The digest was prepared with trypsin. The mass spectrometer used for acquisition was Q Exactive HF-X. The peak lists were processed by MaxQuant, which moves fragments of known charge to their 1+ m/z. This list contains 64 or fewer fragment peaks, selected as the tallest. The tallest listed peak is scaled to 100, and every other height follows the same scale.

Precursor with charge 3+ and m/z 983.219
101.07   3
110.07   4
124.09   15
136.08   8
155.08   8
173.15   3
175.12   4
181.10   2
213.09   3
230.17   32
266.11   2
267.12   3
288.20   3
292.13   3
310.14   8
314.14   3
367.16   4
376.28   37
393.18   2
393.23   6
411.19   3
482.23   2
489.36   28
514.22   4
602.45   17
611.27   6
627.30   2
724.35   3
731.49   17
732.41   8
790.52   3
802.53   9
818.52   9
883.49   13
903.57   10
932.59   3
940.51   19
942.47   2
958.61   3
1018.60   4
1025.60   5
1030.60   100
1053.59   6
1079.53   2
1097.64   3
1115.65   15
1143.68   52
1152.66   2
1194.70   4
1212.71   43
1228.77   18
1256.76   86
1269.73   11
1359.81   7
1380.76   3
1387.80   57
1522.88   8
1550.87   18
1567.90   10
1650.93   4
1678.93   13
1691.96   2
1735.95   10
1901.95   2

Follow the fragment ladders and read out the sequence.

Precursor: m/z 983.219; charge: 3+; neutral mass: 2946.635 Da.

The y-ion series, read from the C-terminus, with a start of 19.018 (water plus a proton):
y1 376.28: +357.26 = K(+229.16)
y2 489.36: +113.08 = L/I
y3 602.45: +113.09 = L/I
y5 802.53: +200.08 = possibly A + E
y6 903.57: +101.04 = T
y7 1018.60: +115.03 = D
y8 1115.65: +97.05 = P
y9 1212.71: +97.06 = P
y10 1269.73: +57.02 = G
From the final y ion to the full peptide (MH+): 1677.91 = a gap that this step does not resolve

b ions in order from the N-terminus, measured from a proton (1.007):
b ion 731.49: +730.48 = a gap that this step does not resolve
b ion 818.52: +87.03 = S
b ion 1030.60: +212.08 = possibly D + P
b ion 1143.68: +113.08 = L/I
b ion 1256.76: +113.08 = L/I
b ion 1387.80: +131.04 = M
b ion 1550.87: +163.07 = Y
b ion 1678.93: +128.06 = Q
b ion 1735.95: +57.02 = G

Reading, N- to C-terminus: <gap 730.48>S<gap 212.08>LLMYQGPPDT<gap 200.08>LLK(tmt) (unresolved stretches are given as masses). Mass does not tell L from I, so L stands for either.

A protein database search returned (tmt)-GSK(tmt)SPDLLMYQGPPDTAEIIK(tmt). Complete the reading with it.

- (tmt)-GSK(tmt): calculated 730.474, observed 730.48
- PD: calculated 212.080, observed 212.08
- AE: calculated 200.080, observed 200.08
The peptide's calculated mass is 2946.634 Da.

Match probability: 99%
Matched peaks: Q immonium at 101.07, Y immonium at 136.08, int GP at 155.08, int PD at 213.09, intact tag at 230.17, int YQ at 292.13, int PPD at 310.14, int PDT at 314.14, int GPPD at 367.16, y1 at 376.28, int PPDT at 411.19, int PPDTA at 482.23, y2 at 489.36, int PDTAE at 514.22, y3 at 602.45, int PPDTAE at 611.27, int PDTAEI at 627.30, b3 at 731.49, a4 at 790.52, y5 at 802.53, b4 at 818.52, y6 at 903.57, y7 at 1018.60, b6 at 1030.60, y8-H2O at 1097.64, y8 at 1115.65, b7 at 1143.68, y9-H2O at 1194.70, y9 at 1212.71, a8 at 1228.77, b8 at 1256.76, y10 at 1269.73, a9 at 1359.81, y11-NH3 at 1380.76, b9 at 1387.80, a10 at 1522.88, b10 at 1550.87, a11 at 1650.93, b11 at 1678.93, b12 at 1735.95